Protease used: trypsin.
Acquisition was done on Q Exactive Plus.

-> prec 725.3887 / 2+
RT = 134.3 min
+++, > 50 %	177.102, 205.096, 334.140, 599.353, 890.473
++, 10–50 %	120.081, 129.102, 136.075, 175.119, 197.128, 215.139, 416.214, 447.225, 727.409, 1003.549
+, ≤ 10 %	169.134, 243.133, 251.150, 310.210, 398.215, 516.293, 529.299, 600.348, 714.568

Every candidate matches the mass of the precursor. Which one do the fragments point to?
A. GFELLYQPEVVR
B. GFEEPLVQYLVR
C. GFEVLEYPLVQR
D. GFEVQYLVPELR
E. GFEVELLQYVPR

Best fit: A
Totals of matched b and y ions: 8 for A, 3 for B, 3 for C, 3 for D and 3 for E.

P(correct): 0.99
Peak annotations: imm F (120.081) | imm Y (136.075) | y1 (175.119) | a2 (177.102) | b2 (205.096) | int(EL-CO) (215.139) | int(EL) (243.133) | b3 (334.140) | b4 (447.225) | y5 (599.353) | y6 (727.409) | y7 (890.473) | y8 (1003.549)